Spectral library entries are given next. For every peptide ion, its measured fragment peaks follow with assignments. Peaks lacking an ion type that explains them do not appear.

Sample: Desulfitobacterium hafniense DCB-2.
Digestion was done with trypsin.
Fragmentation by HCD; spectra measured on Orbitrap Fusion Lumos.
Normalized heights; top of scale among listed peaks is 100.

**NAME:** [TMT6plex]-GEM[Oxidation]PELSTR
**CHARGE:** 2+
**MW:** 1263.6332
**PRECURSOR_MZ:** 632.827
mz         height     annotation
================================
112.087    2          imm R-NH3
158.093    5          y(1)-NH3
175.119    17         y(1)
230.171    13         tag ion
259.141    6          y(2)-NH3
276.168    3          y(2)
287.192    3          b(1)
346.172    3          y(3)-NH3
388.241    12         a(2)
416.236    14         b(2)
476.283    12         y(4)
499.273    11         b(3)-CH4SO
563.272    5          b(3)
600.827    100        precursor-CH4SO^2
702.378    8          y(6)
725.368    20         b(5)-CH4SO
785.416    12         y(7)-CH4SO
789.369    4          b(5)
838.451    8          b(6)-CH4SO
925.485    6          b(7)-CH4SO
Match confidence: 99%

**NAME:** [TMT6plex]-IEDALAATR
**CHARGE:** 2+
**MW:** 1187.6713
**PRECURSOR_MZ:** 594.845
mz         height     annotation
================================
112.087    3          imm R-NH3
115.087    5          int. AA-CO
143.082    2          int. AA
145.098    3          int. AT-CO
157.109    2          y(1)-H2O
157.134    5          int. AL-CO
158.093    20         y(1)-NH3
173.093    5          int. AT
175.120    60         y(1)
185.129    7          int. AL
226.120    2          int. AAT-H2O
227.067    2          int. ED-H2O
230.171    73         tag ion
244.131    3          int. AAT
245.078    4          int. ED
256.167    9          int. ALA
259.142    25         y(2)-NH3
276.168    8          y(2)
298.105    3          int. EDA-H2O
300.157    5          int. DAL
315.261    23         a(1)
316.116    12         int. EDA
327.205    2          int. ALAA
330.179    13         y(3)-NH3
343.257    19         b(1)
347.206    8          y(3)
371.195    4          int. DALA
401.216    5          y(4)-NH3
418.243    10         y(4)
429.201    7          int. EDAL
444.305    5          a(2)
472.300    16         b(2)
514.300    2          y(5)-NH3
531.328    8          y(5)
584.355    3          y(6)-H2O
585.334    3          y(6)-NH3
585.841    7          precursor-H2O^2
587.328    94         b(3)
602.365    100        y(6)
630.370    6          a(4)
658.365    95         b(4)
699.382    2          y(7)-H2O
700.367    3          y(7)-NH3
717.393    23         y(7)
743.455    13         a(5)
771.450    72         b(5)
814.492    4          a(6)
828.426    5          y(8)-H2O
842.487    51         b(6)
846.436    37         y(8)
885.530    2          a(7)
913.525    21         b(7)
996.560    2          b(8)-H2O
Match confidence: 99%

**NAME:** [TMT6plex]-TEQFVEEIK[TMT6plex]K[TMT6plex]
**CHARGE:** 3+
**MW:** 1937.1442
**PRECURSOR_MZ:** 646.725
mz         height     annotation
================================
102.055    5          imm E
120.081    10         imm F
230.171    100        tag ion
303.224    10         a(1)
331.219    16         b(1)
376.277    43         y(1)
423.814    19         y(3)^2
432.268    8          a(2)
460.263    28         b(2)
488.336    10         y(4)^2
552.857    6          y(5)^2
553.359    8          y(5)^2 isotope
560.326    7          a(3)
588.321    36         b(3)
602.392    8          y(6)^2
641.054    14         precursor-NH3^3
675.926    12         y(7)^2
707.396    10         a(4)
731.449    5          y(8)-NH3^2
733.536    18         y(2)
735.390    35         b(4)
739.956    6          y(8)^2
781.949    8          b(9)^2
782.449    9          b(9)^2 isotope
804.476    7          y(9)^2
834.458    18         b(5)
846.620    10         y(3)
963.502    23         b(6)
975.664    8          y(4)
1092.545   26         b(7)
1104.707   18         y(5)
1203.776   13         y(6)
1205.628   10         b(8)
1206.631   11         b(8) isotope
1350.841   6          y(7)
1351.844   8          y(7) isotope
Match confidence: 99%